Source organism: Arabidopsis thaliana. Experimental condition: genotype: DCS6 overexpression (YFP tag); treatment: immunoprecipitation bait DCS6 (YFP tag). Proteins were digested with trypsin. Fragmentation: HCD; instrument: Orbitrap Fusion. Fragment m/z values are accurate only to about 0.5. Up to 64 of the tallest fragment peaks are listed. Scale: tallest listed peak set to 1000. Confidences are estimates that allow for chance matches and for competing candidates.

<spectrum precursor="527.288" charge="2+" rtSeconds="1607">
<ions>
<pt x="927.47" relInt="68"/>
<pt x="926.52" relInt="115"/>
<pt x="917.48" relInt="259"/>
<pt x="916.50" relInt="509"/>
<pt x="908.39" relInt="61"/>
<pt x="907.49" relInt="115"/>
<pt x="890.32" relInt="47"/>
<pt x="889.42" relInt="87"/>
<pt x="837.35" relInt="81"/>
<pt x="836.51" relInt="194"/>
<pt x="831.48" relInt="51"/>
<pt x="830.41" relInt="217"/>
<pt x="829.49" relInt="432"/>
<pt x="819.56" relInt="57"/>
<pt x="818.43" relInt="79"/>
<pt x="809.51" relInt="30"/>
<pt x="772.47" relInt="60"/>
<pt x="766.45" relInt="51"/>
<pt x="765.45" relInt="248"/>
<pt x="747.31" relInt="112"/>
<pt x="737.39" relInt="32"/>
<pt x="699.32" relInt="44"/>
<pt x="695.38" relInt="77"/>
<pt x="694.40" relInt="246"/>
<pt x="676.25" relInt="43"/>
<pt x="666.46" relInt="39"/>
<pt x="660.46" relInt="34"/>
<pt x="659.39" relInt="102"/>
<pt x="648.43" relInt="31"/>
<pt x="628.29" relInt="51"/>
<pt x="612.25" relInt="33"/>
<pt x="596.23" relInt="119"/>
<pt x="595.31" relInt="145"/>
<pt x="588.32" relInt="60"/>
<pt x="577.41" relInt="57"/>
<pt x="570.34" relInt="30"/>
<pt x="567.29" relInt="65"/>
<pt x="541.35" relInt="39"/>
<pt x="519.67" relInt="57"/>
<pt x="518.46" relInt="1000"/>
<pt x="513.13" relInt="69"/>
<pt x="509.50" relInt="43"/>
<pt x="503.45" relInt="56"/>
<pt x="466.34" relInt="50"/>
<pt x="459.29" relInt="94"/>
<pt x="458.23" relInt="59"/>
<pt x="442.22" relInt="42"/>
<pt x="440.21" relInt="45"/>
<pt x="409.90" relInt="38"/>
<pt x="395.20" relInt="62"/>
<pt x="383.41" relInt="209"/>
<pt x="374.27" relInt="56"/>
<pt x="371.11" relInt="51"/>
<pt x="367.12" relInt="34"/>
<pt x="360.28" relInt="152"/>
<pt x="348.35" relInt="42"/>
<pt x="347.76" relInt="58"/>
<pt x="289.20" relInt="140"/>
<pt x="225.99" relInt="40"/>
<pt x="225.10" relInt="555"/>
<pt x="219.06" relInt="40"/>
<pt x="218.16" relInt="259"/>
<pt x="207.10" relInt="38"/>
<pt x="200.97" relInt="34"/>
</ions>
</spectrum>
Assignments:
207.10 b2-H2O
218.16 y2
225.10 b2
289.20 y3
360.28 y4
383.41 b8^2+
395.20 b4
459.29 y5
466.34 b5
518.46 prec-H2O^2+
567.29 a6
570.34 y6-H2O
588.32 y6
595.31 b6
659.39 y7
660.46 y7 isotope
694.40 b7
695.38 b7 isotope
737.39 a8
747.31 b8-H2O
765.45 b8
766.45 b8 isotope
772.47 y8
818.43 b9-H2O
829.49 y9
830.41 y9 isotope
836.51 b9
837.35 b9 isotope
889.42 b10-H2O
890.32 b10-H2O isotope
907.49 b10
908.39 b10 isotope
916.50 y10
917.48 y10 isotope
Interpretation: HSGLAEVAAAK
Match confidence: very high
Close rivals: none found
Modified residues: none
Formula: C45H76N14O15
Intensity explained: 79%
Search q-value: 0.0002
Stretches of unproven order: none